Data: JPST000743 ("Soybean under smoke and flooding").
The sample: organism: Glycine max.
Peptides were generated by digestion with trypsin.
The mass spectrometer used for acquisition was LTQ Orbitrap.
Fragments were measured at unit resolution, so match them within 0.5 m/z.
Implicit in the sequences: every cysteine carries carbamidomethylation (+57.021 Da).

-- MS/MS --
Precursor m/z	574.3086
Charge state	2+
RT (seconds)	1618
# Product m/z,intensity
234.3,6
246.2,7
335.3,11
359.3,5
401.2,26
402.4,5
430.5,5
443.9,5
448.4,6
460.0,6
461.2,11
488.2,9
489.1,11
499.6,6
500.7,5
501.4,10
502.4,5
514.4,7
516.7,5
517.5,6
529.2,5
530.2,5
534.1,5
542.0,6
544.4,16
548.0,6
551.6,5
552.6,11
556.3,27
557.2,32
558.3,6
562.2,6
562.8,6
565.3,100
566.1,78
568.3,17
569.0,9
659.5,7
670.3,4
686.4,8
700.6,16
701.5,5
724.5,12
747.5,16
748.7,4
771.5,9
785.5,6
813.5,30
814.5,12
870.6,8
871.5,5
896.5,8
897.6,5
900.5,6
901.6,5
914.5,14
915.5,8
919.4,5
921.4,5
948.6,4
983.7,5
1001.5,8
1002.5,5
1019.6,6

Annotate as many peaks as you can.
234.3: y2, 335.3: y3, 448.4: y4, 747.5: y6, 401.2: b3, 514.4: b4, 700.6: b5, 813.5: b6, 914.5: b7, 1001.5: b8, 501.4: b8++, 430.5: y4-H2O, 896.5: b7-H2O, 983.7: b8-H2O, 785.5: a6, 565.3: prec-H2O++, 701.5: b5 iso1, 748.7: y6 iso1, 814.5: b6 iso1, 915.5: b7 iso1, 1002.5: b8 iso1

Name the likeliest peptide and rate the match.
REDLWITSK
Chance of being right: 0.99

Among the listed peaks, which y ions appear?
y2, y3, y4 and y6.

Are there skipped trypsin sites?
After R1; 1 in total.

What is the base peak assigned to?
At m/z 565.3 the ion is prec-H2O++, which denotes the whole peptide after loss of water.

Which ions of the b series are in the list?
b3, b4, b5, b6, b7 and b8.